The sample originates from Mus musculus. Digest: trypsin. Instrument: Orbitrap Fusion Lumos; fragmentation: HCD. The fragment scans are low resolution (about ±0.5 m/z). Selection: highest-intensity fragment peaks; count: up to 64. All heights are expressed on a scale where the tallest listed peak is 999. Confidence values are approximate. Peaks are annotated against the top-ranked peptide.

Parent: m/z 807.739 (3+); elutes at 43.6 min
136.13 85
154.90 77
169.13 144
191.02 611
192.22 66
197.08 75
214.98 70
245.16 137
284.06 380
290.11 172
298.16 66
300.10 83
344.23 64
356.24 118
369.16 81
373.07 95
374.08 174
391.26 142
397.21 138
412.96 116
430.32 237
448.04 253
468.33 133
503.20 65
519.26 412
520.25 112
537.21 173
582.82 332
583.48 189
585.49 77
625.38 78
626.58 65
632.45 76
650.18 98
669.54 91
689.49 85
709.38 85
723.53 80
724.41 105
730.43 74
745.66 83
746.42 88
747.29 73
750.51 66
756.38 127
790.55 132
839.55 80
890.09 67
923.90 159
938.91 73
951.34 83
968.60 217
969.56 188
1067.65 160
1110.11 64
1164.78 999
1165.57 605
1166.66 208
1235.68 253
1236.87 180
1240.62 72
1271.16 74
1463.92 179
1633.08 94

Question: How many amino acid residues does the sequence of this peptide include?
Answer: It has 23 residues.

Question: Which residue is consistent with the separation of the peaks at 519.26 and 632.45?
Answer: Between the peaks lies a gap of 113.19, matching leucine or isoleucine (L/I), for which the residue mass is 113.08.

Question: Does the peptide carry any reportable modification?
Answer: Yes - carbamylation on the N-terminus and oxidation on M1.

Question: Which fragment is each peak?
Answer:
* 625.38 = y5+
* 968.60 = y8+
* 1067.65 = y9+
* 1164.78 = y10+
* 582.82 = y10++
* 1235.68 = y11+
* 1463.92 = y13+
* 191.02 = b1+
* 290.11 = b2+
* 448.04 = b4+
* 519.26 = b5+
* 632.45 = b6+
* 689.49 = b7+
* 790.55 = b8+
* 537.21 = b11++
* 723.53 = y13-H2O++
* 430.32 = b4-H2O+
* 890.09 = b18-H2O++
* 391.26 = y3+ or b3+
* 520.25 = b5+ 13C
* 1236.87 = y11+ 13C

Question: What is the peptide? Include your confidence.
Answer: [Carbamyl]-M[Oxidation]VTGALGTPADLAPVDVEFSFPK
Estimated confidence: 90%

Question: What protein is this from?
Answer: Periaxin (Prx, O55103), residues 140 to 162.

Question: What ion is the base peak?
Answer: m/z 1164.78 is due to y10+, that is, the last 10 residues (PVDVEFSFPK), charge 1+.